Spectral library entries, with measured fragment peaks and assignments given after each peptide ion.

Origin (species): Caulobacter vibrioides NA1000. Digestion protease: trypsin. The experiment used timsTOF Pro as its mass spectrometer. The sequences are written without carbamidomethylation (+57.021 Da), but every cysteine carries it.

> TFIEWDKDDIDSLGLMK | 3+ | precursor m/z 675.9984
{1777.87, 1000} [y15]
{1664.78, 498} [y14]
{221.13, 382} [a2]
{763.40, 236} [y7]
{249.12, 189} [b2]
{448.25, 149} [y4]
{962.97, 115} [y16^2]
{834.90, 100}
{824.38, 99} [y14-NH3^2]
{991.51, 83} [y9]
{243.12, 82}
{1108.54, 82}
{768.88, 81}
{891.44, 75}
{491.25, 71} [b4]
{546.21, 71}
{496.26, 67} [y9^2]
{964.49, 67}
{608.83, 65}
{298.14, 62}
{687.29, 62}
{608.30, 62}
{648.37, 62} [y6]
{669.98, 59}
{618.83, 59}
{768.38, 58} [y13^2]
{382.66, 56}
{395.18, 56}
{1106.54, 56} [y10]
{622.81, 56}
{768.41, 55}
{793.40, 55}
{759.33, 53}
{646.42, 52}
{790.86, 52}
{865.39, 52}
{575.21, 52}
{759.87, 52} [y13-NH3^2]
{584.28, 51}
{915.41, 51}
Confidence in the match: firm, 99%

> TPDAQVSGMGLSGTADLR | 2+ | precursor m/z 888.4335
{1775.86, 1000} [parent]
{612.30, 85} [b6]
{513.23, 85} [b5]
{1164.56, 69} [y12]
{1757.84, 54}
{719.37, 45} [y7]
{1077.54, 34} [y11]
{594.28, 30} [b6-H2O]
{288.20, 30} [y2]
{385.17, 28} [b4]
{699.33, 27} [b7]
{1674.81, 22} [y17]
{756.35, 20} [b8]
{314.13, 20} [b3]
{402.20, 20}
{1057.50, 20} [b11]
{632.34, 19} [y6]
{681.32, 18} [b7-H2O]
{1263.64, 17} [y13]
{474.27, 15} [y4]
{584.31, 15} [a6]
{953.41, 15}
{511.25, 14} [internal-PDAQV]
{1020.51, 14} [y10]
{495.22, 14} [b5-H2O]
{412.18, 13} [internal-PDAQ]
{632.34, 11}
Confidence in the match: firm, 99%

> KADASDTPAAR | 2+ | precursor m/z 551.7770
{1102.55, 1000} [parent]
{903.42, 275} [y9]
{500.74, 245}
{392.70, 209}
{784.39, 149}
{515.29, 141} [y5]
{588.26, 88} [b6]
{604.30, 61}
{315.16, 56} [b3]
{717.35, 51} [y7]
{974.46, 49} [y10]
{630.32, 44} [y6]
{788.39, 42} [y8]
{974.44, 40}
{687.34, 39}
{543.27, 35} [parent-NH3^2]
{975.48, 33}
{504.25, 31}
{260.10, 30}
{885.41, 29} [y9-H2O]
{498.26, 28} [y5-NH3]
{534.76, 27}
{217.08, 26}
{448.71, 26}
{512.25, 26}
{534.26, 24}
{543.28, 24}
{636.30, 24}
{928.43, 24} [b10]
{744.35, 22}
{347.21, 21}
{358.17, 21}
{385.17, 21} [b8-NH3^2]
{670.32, 21}
{359.03, 21}
{416.10, 21}
{910.44, 21} [b10-H2O]
{767.37, 20}
{415.24, 20}
{658.27, 20}
Confidence in the match: firm, 99%